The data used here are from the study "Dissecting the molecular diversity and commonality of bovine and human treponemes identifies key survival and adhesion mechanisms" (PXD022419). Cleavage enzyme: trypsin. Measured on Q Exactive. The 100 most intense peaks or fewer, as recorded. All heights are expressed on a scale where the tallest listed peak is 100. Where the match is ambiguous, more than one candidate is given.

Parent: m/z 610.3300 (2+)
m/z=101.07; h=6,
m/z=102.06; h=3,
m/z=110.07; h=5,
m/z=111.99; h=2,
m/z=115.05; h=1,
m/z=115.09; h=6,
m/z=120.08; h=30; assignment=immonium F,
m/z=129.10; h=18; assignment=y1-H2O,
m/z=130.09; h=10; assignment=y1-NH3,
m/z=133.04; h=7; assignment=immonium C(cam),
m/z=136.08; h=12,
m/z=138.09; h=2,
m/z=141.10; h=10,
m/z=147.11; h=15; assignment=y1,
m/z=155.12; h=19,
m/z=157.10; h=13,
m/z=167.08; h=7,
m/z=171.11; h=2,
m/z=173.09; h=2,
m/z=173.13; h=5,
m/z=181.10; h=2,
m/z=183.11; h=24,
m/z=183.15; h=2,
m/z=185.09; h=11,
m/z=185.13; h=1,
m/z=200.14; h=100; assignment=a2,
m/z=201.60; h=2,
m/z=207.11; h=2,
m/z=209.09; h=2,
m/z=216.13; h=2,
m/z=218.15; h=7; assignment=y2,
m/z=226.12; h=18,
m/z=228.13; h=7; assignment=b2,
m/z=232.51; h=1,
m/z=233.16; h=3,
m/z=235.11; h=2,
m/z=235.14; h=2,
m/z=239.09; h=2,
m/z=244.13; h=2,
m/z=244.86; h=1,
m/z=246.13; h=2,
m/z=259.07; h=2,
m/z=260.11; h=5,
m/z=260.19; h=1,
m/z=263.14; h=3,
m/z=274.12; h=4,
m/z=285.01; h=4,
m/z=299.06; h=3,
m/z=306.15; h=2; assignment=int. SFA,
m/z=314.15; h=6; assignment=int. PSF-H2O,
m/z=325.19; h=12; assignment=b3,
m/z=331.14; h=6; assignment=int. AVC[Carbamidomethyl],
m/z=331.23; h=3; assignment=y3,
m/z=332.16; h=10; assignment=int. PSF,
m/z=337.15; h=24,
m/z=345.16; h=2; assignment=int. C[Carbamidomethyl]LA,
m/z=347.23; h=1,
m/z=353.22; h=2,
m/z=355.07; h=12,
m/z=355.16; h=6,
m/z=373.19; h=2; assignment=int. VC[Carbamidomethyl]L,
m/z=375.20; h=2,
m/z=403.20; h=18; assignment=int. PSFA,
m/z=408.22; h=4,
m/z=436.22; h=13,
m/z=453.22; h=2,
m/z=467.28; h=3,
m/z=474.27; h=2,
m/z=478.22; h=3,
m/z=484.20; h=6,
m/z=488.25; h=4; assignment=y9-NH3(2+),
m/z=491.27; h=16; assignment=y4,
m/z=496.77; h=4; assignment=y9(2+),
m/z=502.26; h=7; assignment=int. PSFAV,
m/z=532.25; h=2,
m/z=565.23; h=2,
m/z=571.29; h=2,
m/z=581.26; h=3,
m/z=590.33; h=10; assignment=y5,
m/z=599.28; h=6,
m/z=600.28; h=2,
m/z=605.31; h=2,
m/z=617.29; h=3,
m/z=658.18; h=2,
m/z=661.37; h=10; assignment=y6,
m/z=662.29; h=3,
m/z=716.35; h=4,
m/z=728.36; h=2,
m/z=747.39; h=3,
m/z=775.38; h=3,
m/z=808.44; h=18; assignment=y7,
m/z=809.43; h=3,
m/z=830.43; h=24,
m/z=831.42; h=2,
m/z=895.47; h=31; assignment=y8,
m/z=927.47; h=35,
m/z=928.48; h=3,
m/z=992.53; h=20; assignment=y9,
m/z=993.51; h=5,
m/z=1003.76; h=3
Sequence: NLPSFAVC[Carbamidomethyl]LAK
Confidence: confident
Formula: C55H90N14O15S
Calculated mass: 1218.6431 Da
Precursor error: +1.9 ppm
Matched intensity: 49%
Observed mass: 1218.645 Da